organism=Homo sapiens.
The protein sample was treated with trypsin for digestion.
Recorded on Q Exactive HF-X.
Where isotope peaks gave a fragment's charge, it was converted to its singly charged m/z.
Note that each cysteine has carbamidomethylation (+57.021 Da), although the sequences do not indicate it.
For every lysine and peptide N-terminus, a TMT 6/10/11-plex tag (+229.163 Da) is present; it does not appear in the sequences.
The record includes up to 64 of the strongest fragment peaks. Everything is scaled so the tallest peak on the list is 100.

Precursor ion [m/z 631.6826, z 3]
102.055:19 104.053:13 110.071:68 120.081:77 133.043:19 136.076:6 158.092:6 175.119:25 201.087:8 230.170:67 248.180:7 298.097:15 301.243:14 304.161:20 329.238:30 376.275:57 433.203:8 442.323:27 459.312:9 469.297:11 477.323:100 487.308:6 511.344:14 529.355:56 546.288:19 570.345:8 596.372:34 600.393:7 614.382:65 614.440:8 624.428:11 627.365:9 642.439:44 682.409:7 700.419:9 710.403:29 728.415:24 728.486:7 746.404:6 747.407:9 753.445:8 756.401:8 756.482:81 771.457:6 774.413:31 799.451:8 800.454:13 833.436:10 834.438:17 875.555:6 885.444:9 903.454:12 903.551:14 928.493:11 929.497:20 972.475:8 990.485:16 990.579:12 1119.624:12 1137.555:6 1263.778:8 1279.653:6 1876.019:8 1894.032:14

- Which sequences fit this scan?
  VLSLNFSECHTK 0.99

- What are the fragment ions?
  imm E = 102.055, imm H = 110.071, imm F = 120.081, imm C(cam) = 133.043, intact tag = 230.170, CH internal = 298.097, a_1+ = 301.243, b_1+ = 329.238, y_1+ = 376.275, b_2+ = 442.323, y_2-H2O+ = 459.312, y_2+ = 477.323, b_3-H2O+ = 511.344, b_3+ = 529.355, y_3-H2O+ = 596.372, y_3+ = 614.382, a_4+ = 614.440, b_4-H2O+ = 624.428, b_4+ = 642.439, a_5+ = 728.486, y_4-H2O+ = 756.401, b_5+ = 756.482, y_4+ = 774.413, a_6+ = 875.555, y_5-H2O+ = 885.444, y_5+ = 903.454, b_6+ = 903.551, y_6-H2O+ = 972.475, y_6+ = 990.485, b_7+ = 990.579, b_8+ = 1119.624, y_7+ = 1137.555, b_9+ = 1279.653

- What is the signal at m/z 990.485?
  m/z 990.485 is identified as y_6+, representing the last 6 residues (SECHTK), charge 1+.

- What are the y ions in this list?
  y1, y2, y3, y4, y5, y6 and y7.

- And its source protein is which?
  Ras GTPase-activating protein-binding protein 2 (G3BP2, Q9UN86), residues 65 to 76.

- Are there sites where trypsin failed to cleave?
  There are none.